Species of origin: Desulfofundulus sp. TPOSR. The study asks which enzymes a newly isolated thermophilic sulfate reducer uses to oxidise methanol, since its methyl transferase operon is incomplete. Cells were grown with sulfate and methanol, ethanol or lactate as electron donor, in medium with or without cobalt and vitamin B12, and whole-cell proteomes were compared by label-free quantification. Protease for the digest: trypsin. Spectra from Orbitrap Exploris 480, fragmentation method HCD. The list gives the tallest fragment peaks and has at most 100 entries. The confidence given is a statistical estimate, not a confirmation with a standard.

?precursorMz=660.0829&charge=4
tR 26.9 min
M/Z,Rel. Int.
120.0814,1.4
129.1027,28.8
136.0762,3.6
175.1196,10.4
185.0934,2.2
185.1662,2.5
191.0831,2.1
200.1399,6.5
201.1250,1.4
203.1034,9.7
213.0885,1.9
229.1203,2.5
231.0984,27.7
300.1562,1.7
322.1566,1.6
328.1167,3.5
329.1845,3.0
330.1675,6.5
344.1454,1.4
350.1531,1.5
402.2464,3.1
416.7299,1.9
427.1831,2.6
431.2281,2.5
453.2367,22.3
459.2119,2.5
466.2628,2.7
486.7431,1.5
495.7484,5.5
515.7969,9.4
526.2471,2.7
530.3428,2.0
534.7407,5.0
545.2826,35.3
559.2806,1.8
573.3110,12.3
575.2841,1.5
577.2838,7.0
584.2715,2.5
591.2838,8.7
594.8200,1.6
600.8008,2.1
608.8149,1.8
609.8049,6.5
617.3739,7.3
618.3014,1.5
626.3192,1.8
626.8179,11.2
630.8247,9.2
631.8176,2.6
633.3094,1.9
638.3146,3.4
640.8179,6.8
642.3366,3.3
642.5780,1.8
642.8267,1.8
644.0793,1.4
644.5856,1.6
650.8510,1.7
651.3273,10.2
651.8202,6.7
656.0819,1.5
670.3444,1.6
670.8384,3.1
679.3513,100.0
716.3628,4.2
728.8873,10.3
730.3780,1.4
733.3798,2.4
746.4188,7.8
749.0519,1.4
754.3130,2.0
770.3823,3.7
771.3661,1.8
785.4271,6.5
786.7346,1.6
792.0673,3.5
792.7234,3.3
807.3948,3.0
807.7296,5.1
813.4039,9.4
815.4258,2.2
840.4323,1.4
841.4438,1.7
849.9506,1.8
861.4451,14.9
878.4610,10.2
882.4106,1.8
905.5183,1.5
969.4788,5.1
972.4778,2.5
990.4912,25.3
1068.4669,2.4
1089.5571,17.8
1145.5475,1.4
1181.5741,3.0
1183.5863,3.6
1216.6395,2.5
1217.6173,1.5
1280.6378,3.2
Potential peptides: {"AKEYM(ox)DKGELVPDDVVVGMVRDR": 0.99}
Modified residues: oxidation on M5; Elemental formula: C112H185N31O38S2; Mass error: +3.3 ppm; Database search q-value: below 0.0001; From protein: Adenylate kinase (adk, A0A1M6DJV5); Protein positions: 49-71; Residues the ladder does not order: A1-K2, Y4-D6, G18-D22
Peak identities:
y1 175.1196
y6 733.3798
y7++ 416.7299
y8++ 466.2628
y9++ 515.7969
y10++ 573.3110
y11++ 630.8247
y12++ 679.3513
y12+++ 453.2367
y13++ 728.8873
y14++ 785.4271
y15++ 849.9506
y16++ 878.4610
y20+++ 770.3823
y21+++ 813.4039
b2 200.1399
b3 329.1845
b6 754.3130
b7 882.4106
b9 1068.4669
b9++ 534.7407
b10++ 591.2838
b11 1280.6378
b11++ 640.8179
y5-NH3++ 330.1675
y6-NH3 716.3628
y7-NH3 815.4258
y12-H2O++ 670.3444
y12-NH3++ 670.8384
y15-NH3++ 841.4438
b5-CH4SO 575.2841
b11-H2O++ 631.8176
b18-H2O++ 972.4778
PD-CO internal 185.0934
PD internal 213.0885
GEL internal 300.1562
PDD internal 328.1167
VPDD internal 427.1831
imm. Y 136.0762